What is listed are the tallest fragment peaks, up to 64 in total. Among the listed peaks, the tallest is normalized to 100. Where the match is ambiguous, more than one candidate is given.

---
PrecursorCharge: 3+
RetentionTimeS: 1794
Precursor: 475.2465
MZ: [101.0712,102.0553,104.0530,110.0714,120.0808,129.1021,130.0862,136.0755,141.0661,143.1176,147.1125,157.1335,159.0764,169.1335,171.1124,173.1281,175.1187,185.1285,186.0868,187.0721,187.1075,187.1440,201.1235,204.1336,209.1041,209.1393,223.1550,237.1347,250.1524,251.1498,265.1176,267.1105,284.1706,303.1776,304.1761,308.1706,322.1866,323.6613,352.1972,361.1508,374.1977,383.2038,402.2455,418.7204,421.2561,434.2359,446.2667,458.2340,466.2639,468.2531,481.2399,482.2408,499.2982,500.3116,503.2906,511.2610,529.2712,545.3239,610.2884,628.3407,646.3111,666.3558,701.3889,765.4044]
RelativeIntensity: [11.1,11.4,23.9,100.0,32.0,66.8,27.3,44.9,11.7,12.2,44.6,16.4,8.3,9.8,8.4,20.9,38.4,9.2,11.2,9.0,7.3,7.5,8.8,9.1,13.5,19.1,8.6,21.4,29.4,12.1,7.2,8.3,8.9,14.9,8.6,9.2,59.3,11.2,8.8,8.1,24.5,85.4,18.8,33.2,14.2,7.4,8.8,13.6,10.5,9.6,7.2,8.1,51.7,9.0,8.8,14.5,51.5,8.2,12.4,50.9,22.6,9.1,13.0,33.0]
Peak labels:
  101.0712 imm. Q
  102.0553 imm. E
  110.0714 imm. H
  175.1187 y1
  187.1440 a2
  250.1524 y4++
  303.1776 y2
  352.1972 b3
  402.2455 y3
  481.2399 b4
  499.2982 y4
  610.2884 b5
Assignment: TLHEELSDPVQR
Confidence: 0.99
Other contenders: n/a
Mods: none
Molecular formula: C60H98N18O22
Precursor error: +5.2 ppm
Share of listed intensity explained: 24%
Neutral mass: 1422.718 Da
Residues whose order the peaks leave open: T1-H3, L6-D8

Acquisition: The enzyme used for digestion was trypsin. Note that the instrument was Q Exactive HF.